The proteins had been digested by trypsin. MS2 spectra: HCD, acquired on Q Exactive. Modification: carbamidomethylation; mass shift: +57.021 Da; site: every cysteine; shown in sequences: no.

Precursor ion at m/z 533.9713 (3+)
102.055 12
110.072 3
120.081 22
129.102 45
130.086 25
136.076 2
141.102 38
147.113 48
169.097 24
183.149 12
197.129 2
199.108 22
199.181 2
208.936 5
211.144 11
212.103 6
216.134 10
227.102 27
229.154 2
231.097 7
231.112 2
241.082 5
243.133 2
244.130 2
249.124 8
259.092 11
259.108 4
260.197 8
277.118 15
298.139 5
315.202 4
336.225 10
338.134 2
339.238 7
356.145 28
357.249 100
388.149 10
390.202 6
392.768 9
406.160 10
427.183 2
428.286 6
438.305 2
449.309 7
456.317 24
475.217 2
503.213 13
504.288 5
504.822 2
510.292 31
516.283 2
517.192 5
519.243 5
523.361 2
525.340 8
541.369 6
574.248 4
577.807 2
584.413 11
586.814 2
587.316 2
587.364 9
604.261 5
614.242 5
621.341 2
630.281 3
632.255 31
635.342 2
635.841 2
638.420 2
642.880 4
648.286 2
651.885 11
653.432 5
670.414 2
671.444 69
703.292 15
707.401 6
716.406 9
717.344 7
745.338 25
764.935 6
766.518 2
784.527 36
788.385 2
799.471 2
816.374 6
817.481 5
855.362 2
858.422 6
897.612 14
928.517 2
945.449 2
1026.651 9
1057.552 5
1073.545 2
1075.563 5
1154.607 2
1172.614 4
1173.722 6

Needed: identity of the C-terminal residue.
K (lysine).

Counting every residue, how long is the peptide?
14 residues in total.

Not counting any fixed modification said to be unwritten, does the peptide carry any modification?
Modifications to report: none.

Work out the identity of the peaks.
y1+ = 147.113; y2+ = 260.197; y3+ = 357.249; y4+ = 456.317; y5+ = 584.413; y6+ = 671.444; y6++ = 336.225; y7+ = 784.527; y7++ = 392.768; y8+ = 897.612; y8++ = 449.309; y9+ = 1026.651; y10+ = 1173.722; y10++ = 587.364; y11++ = 651.885; y12++ = 716.406; y13++ = 764.935; y13+++ = 510.292; b2+ = 169.097; b3+ = 298.139; b4+ = 427.183; b5+ = 574.248; b6+ = 703.292; b7+ = 816.374; y1-H2O+ = 129.102; y1-NH3+ = 130.086; y3-H2O+ = 339.238; y4-H2O+ = 438.305; y6-H2O+ = 653.432; y7-H2O+ = 766.518; y9-H2O++ = 504.822; y11-H2O++ = 642.880; y12-H2O++ = 707.401; a2+ = 141.102; a7+ = 788.385; int PL-CO = 183.149; int VP = 197.129; int PE-CO = 199.108; int PL = 211.144; int SK = 216.134; int PE = 227.102; int EE-CO = 231.097; int EE-H2O = 241.082; int EL = 243.133; int EF-CO = 249.124; int EE = 259.092; int EF-H2O = 259.108; int EF = 277.118; int SKV = 315.202; int PEE-H2O = 338.134; int PEE = 356.145; int EEF-H2O = 388.149; int FEL = 390.202; int EEF = 406.160; int LSKV = 428.286; int PEEF = 503.213; int EFEL = 519.243; int PEEFE = 632.255; int PEEFEL = 745.338; E immonium = 102.055; F immonium = 120.081

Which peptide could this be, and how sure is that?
{"APEEFELLSKVPLK": "near certain"}